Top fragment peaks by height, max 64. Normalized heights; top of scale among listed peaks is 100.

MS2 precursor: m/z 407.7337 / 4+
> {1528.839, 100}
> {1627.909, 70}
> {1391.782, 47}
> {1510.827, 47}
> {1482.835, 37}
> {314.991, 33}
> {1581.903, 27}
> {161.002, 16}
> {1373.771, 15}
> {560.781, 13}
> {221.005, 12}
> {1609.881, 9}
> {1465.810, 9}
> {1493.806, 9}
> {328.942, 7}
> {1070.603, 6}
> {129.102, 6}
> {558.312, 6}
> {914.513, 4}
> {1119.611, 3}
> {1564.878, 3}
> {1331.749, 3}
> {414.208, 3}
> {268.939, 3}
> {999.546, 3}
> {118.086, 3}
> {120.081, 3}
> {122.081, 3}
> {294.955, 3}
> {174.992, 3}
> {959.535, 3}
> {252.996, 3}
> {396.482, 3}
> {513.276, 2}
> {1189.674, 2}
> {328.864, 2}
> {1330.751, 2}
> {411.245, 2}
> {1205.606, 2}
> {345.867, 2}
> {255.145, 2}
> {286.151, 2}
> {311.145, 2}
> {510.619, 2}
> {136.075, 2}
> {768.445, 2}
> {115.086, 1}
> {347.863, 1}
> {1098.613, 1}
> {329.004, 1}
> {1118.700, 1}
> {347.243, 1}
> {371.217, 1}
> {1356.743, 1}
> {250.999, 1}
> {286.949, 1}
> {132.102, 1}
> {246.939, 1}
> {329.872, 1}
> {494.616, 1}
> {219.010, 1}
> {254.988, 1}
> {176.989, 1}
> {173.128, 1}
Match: [Acetyl]-SRQVVRSSKFRHV [almost certain, 99%]
Chemical formula: C70H118N26O19
Monoisotopic mass: 1626.9067 Da
Explained intensity: 38%
Bond coverage: 8 of 12
Taxon: Homo sapiens
Neutral mass: 1626.906 Da
Fragment matches:
y1	118.086
imm F	120.081
y2	255.145
b2	286.151
y3	411.245
b3	414.208
b4	513.276
y4	558.312
b6	768.445
y8-NH3	999.546
b9	1070.603
y9-NH3	1098.613
b11-NH3	1356.743
b11	1373.771
a12	1482.835
b12-NH3	1493.806
b12	1510.827
p	1627.909

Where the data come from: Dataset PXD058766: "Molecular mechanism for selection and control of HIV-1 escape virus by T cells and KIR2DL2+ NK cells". Species listed for the study: Homo sapiens and Human immunodeficiency virus 1. Recorded for this sample: strain: CD4.221-C*12:02; material: B lymphoblastoid cells; treatment: HIV-1 NL4-3 infection; genotype: virus wild type; time: 3 days post infection; extract: HLA class I peptides (W6/32 immunoprecipitation); fraction: even fraction pool. The workflow contained no protease digestion step. Note that the instrument was Q Exactive HF.